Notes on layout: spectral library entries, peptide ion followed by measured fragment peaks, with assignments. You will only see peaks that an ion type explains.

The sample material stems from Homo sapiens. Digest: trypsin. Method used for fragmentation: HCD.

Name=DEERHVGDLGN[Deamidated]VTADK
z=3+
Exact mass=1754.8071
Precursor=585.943
102.0552	95 = immonium E
110.0714	56 = immonium H
129.1025	229 = y1-H2O
130.0865	151 = y1-NH3
147.1129	298 = y1
201.1239	68 = internal VT
217.0820	101 = a2
244.1287	62 = y2-H2O
245.0762	145 = b2
262.1391	224 = y2
272.1252	86 = internal VGD
333.1759	127 = y3
334.1429	229 = b5++
383.6776	135 = b6++
412.1865	156 = b7++
434.2233	161 = y4
469.7019	999 = b8++
526.2457	126 = b9++
530.2232	113 = b4
533.2934	145 = y5
547.5993	69 = y15+++
554.7549	90 = b10++
579.9338	68 = precursor-H2O+++
580.2700	118 = precursor-NH3+++
612.2673	472 = b11++
639.2800	49 = a5
648.3165	98 = y6
661.8015	64 = b12++
662.3008	64 = b12++ M+1
667.2772	540 = b5
703.3168	120 = b13-H2O++
705.3421	550 = y7
712.3229	34 = b13++
748.3448	33 = b6-H2O
756.3682	78 = y14++
766.3520	89 = b6
805.3568	67 = b15++
805.8574	79 = b15++ M+1
818.4260	147 = y8
933.4517	92 = y9
938.3970	119 = b8
990.4722	325 = y10
END
Probability: 99%

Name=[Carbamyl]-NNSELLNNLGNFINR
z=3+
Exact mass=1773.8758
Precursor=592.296
120.0806	299 = immonium F
158.0556	39 = b1
175.1184	271 = y1
200.1379	37 = internal LN-CO
215.1389	30 = internal EL-CO
217.0808	44 = internal SE
228.1332	42 = internal LN
229.0923	82 = internal NN
243.1318	35 = internal EL
255.0704	39 = b2-NH3
272.0978	84 = b2
289.1602	139 = y2
319.1379	30 = internal GNF
330.1652	36 = internal SEL
331.1238	41 = internal NSE
342.1762	93 = internal LNN
402.2451	193 = y3
470.1627	108 = b4-H2O
471.1473	52 = b4-NH3
488.1725	50 = b4
549.3109	165 = y4
584.2280	101 = b5-NH3
601.2603	107 = b5
663.3592	176 = y5
703.3480	135 = y6-NH3
720.3748	999 = y6
833.4620	172 = y7
947.4902	53 = y8
1061.5521	94 = y9
END
Probability: 99%

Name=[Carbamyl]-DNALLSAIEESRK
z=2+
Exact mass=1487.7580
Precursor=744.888
112.0873	12 = immonium R-NH3
129.1027	18 = y1-H2O
131.0452	16 = a1
147.1129	15 = y1
158.0926	39 = internal NA-CO
159.0402	58 = b1
185.1281	17 = internal AL
186.0873	23 = internal NA
199.1804	12 = internal LL-CO
201.1236	13 = internal LS
227.1764	13 = internal LL
243.1338	12 = internal IE
254.1501	22 = internal LSA-H2O
255.0725	102 = b2-H2O
256.0567	22 = b2-NH3
272.1606	17 = internal LSA
273.0833	501 = b2
286.1870	15 = y2-NH3
299.1722	28 = internal NAL
316.1256	98 = a3
326.1099	29 = b3-H2O
327.0941	35 = b3-NH3
344.1204	999 = b3
390.2465	89 = y3
440.1797	14 = b4-NH3
457.2048	164 = b4
519.2890	53 = y4
570.2910	22 = b5
631.3040	20 = y5-NH3
648.3315	93 = y5
761.4176	91 = y6
815.4278	14 = y7-NH3
832.4538	145 = y7
901.4767	20 = y8-H2O
902.4599	24 = y8-NH3
919.4864	498 = y8
1014.5611	25 = y9-H2O
1032.5692	354 = y9
1145.6541	111 = y10
1216.6870	16 = y11
END
Probability: 99%

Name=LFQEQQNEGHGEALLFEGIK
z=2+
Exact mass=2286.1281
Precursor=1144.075
233.1644	837 = a2
240.0984	152 = internal QE-H2O
258.1089	163 = internal QE
260.1978	107 = y2
261.1599	445 = b2
276.1341	231 = internal FQ
317.2188	999 = y3
334.1402	233 = internal FEG
386.1657	179 = internal QEQ
389.2173	414 = b3
428.2551	151 = y4-H2O
446.2603	577 = y4
518.2676	323 = b4
593.3234	677 = y5
706.4106	501 = y6
757.3452	114 = b6-NH3
819.5058	130 = y7
890.5405	176 = y8
1076.5977	589 = y10
1270.6680	402 = y12
1271.6813	403 = y12 M+1
1513.7625	193 = y14
1624.8022	207 = y15-NH3
1694.8271	177 = b15
END
Probability: 99%